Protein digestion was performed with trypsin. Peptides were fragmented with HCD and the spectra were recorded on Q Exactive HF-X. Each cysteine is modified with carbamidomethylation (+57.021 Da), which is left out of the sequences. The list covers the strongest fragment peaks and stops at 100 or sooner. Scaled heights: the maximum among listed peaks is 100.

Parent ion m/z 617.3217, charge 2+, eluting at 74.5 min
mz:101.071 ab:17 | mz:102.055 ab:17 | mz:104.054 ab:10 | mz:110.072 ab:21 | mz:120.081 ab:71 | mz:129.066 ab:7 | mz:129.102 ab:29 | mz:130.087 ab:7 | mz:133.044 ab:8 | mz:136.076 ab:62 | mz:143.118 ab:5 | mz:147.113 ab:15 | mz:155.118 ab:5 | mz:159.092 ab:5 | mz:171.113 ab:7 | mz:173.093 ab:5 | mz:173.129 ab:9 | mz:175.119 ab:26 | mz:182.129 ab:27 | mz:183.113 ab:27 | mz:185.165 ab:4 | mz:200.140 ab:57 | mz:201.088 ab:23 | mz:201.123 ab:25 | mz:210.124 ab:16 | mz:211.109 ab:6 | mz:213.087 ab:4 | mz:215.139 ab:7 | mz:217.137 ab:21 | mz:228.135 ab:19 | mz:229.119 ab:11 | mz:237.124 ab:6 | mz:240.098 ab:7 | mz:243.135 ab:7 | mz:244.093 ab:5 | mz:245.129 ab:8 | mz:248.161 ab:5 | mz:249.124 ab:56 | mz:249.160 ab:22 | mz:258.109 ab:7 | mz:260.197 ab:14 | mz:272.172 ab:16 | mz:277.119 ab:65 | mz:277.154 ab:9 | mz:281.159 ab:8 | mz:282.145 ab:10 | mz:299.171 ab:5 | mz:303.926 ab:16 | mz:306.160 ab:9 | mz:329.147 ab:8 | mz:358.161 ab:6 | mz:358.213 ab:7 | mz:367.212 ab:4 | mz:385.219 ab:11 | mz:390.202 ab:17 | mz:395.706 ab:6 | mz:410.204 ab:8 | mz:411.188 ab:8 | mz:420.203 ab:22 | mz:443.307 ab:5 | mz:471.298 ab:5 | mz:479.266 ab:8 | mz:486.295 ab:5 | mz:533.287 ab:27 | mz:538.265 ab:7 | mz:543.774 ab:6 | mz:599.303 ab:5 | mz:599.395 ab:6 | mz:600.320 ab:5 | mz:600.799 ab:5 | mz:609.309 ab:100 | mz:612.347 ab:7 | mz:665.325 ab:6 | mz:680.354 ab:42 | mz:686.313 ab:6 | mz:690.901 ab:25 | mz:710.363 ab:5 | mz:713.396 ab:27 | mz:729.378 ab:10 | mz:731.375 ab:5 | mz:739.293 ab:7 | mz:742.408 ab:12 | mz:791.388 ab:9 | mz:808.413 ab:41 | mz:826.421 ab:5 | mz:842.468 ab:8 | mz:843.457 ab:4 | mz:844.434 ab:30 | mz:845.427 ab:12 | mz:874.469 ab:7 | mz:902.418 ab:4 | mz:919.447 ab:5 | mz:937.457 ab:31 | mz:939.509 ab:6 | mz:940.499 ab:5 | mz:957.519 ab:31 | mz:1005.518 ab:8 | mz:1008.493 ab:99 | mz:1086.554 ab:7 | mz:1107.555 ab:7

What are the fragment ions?
E immonium 102.06, M immonium 104.05, H immonium 110.07, F immonium 120.08, y1-H2O+ 129.10, y1-NH3+ 130.09, y1+ 147.11, y2+ 248.16, a2+ 249.12, b2+ 277.12, y3-H2O+ 367.21, y3+ 385.22, b3+ 390.20, y8++ 479.27, y5+ 612.35, y6+ 713.40, y7-H2O+ 826.42, y7+ 844.43, y8-H2O+ 939.51, y8-NH3+ 940.50, y8+ 957.52, y9+ 1086.55

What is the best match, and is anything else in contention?
FELMTNLHTK
Conf.: 0.99